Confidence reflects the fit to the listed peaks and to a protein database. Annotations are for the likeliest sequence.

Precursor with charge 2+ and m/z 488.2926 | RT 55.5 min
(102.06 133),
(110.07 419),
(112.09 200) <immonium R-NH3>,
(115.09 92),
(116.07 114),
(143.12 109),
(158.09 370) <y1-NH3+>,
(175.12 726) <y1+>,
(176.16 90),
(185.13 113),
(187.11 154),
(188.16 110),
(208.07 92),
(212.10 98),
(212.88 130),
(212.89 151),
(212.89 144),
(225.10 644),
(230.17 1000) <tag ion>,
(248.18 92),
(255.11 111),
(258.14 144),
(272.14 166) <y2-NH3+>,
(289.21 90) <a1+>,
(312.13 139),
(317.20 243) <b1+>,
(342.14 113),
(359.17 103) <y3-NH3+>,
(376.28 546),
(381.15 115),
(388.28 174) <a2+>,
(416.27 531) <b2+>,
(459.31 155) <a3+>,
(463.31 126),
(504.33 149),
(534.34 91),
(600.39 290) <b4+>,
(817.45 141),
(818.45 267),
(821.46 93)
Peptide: (tmt)-SVALSNR (prob. 0.95)
Modified residues: a TMT 6/10/11-plex tag on the N-terminus | Formula: C38[13C]4H75N12[15N]O13 | Error: -0.5 ppm | Matched intensity: 46% | Cleavages seen: 4 of 6 | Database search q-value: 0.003 | Neutral mass: 974.571 Da

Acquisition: The specimen is from Drosophila melanogaster. Recorded for this sample: material: whole embryos; time: 3-5 h after egg laying (post-MZT); extract: iPOND streptavidin pull-down of EdU-labelled nascent chromatin; multiplexed conditions: EdU pulse and thymidine chase replicates. Protease for the digest: trypsin. Fragmentation | HCD.